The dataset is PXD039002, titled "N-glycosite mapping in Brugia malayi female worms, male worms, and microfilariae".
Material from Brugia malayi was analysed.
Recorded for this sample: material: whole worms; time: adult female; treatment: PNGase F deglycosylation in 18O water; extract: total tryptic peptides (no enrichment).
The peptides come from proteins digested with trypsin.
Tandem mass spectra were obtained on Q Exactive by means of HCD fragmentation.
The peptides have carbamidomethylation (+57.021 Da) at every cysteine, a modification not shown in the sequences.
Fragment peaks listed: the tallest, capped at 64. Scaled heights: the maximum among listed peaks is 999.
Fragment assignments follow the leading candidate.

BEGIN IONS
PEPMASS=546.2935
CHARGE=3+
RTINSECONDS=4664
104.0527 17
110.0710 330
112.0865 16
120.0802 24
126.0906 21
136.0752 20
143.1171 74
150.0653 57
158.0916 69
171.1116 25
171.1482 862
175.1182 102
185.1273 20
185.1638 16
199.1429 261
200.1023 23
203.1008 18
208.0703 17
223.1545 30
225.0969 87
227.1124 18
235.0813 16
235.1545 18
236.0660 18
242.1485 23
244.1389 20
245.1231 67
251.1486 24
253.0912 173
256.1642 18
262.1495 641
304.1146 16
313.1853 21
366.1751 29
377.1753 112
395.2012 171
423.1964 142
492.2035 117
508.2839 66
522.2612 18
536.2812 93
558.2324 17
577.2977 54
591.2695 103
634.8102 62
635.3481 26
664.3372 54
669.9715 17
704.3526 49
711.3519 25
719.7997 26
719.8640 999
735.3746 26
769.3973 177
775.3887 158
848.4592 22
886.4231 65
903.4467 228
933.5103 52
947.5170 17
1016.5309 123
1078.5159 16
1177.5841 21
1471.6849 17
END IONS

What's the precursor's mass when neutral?
1635.859 Da; that is (m/z − 1.00728) times 3.

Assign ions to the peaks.
175.12 = y1 | 262.15 = y2 | 377.18 = y3 | 492.20 = y4 | 591.27 = y5 | 704.35 = y6 | 775.39 = y7 | 903.45 = y8 | 1016.53 = y9 | 577.30 = y10++ | 634.81 = y11++ | 719.86 = y13++ | 769.40 = y14++ | 199.14 = b2 | 256.16 = b3 | 933.51 = b9 | 158.09 = y1-NH3 | 244.14 = y2-H2O | 245.12 = y2-NH3 | 886.42 = y8-NH3 | 711.35 = y13-NH3++ | 171.15 = a2 | 143.12 = int GI-CO | 171.11 = int GI | 185.13 = int AL | 200.10 = int QA | 223.15 = int HI-CO | 225.10 = int DH-CO | 242.15 = int IQ | 251.15 = int HI | 253.09 = int DH | 313.19 = int IQA | 366.18 = int IDH | 423.20 = int GIDH | 110.07 = imm(H) | 112.09 = imm(R-NH3)

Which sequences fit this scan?
VVGIDHIQALVDDSR
Reliability: 99%

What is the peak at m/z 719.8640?
That peak, m/z 719.8640, is y13++: the last 13 residues (GIDHIQALVDDSR), charge 2+.